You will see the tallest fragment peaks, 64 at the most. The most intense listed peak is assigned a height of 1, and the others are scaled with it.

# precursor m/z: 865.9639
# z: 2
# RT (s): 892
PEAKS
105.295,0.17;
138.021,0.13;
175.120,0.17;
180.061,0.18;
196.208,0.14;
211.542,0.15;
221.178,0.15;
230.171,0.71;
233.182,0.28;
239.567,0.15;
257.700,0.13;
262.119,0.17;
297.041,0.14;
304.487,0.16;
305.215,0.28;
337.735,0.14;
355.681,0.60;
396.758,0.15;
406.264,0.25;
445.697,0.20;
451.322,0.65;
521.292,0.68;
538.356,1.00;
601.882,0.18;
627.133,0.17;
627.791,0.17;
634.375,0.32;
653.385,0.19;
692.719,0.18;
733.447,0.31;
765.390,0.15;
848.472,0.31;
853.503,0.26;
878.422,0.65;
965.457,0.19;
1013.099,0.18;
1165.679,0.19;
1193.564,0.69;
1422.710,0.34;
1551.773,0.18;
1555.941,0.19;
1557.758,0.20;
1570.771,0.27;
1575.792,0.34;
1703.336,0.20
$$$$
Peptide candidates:
1) [TMTpro]-TNQDDSLDSK[TMTpro] (confidence 0.99)
Mods: a TMTpro tag on the N-terminus and a TMTpro tag on K10; Formula: C59[13C]14H121N15[15N]4O28; Calculated monoisotopic mass: 1729.8980 Da; Error: +8.8 ppm; Intensity explained: 33%; Backbone bonds with an ion: 6 of 9; Protein match: Protein sel-1 homolog 1 (Sel1l, Q9Z2G6); Observed mass: 1729.913 Da
Interpreted peaks: 305.215 is cleaved tag | 406.264 is b1 | 451.322 is y1 | 538.356 is y2 | 653.385 is y3 | 853.503 is y5 | 878.422 is b5 | 965.457 is b6 | 1193.564 is b8

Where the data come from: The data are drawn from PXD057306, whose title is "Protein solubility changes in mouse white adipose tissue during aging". This one is from Mus musculus. The study examines how protein solubility (the insoluble proteome) changes in mouse white adipose tissue with aging. Soluble and insoluble tissue fractions were labeled with 18-plex TMT, pooled into one mix, and analyzed as a series of basic pH reverse phase fractions. The sample: run type: fraction series; material: white adipose tissue; fraction: basic pH reverse phase fraction 12. Cleaved with trypsin. These are HCD spectra acquired on Q Exactive HF.